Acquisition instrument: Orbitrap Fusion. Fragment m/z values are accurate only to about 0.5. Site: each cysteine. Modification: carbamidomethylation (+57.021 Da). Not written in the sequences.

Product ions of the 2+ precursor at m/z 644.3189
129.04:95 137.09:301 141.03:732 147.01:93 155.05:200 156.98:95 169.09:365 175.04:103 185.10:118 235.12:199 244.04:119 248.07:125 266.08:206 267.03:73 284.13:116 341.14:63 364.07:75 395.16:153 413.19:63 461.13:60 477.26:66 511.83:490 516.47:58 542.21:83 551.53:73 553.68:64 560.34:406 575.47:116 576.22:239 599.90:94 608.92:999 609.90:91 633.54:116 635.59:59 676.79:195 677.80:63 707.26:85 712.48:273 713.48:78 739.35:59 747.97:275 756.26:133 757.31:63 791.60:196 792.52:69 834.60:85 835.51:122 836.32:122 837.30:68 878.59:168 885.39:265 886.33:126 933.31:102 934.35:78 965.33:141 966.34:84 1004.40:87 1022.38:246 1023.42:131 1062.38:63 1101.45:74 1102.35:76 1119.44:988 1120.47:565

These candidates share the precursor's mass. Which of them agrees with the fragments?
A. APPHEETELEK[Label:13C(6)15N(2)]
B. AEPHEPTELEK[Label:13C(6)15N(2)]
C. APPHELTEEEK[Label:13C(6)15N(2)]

APPHELTEEEK[Label:13C(6)15N(2)] (C). Matched b and y fragment ions: 13 for A, 4 for B and 15 for C.

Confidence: 99%
Annotation: 137.09 y1-18; 141.03 a2; 155.05 y1; 169.09 b2; 248.07 b3-18; 266.08 b3; 284.13 y2; 395.16 y3-18; 413.19 y3; 511.83 y8(2+); 542.21 y4; 560.34 y9(2+); 599.90 y10-18(2+); 608.92 y10(2+); 739.35 y6-17; 756.26 y6; 757.31 y6 iso1; 885.39 y7; 886.33 y7 iso1; 1004.40 b9; 1022.38 y8; 1023.42 y8 iso1; 1101.45 y9-18; 1102.35 y9-17; 1119.44 y9; 1120.47 y9 iso1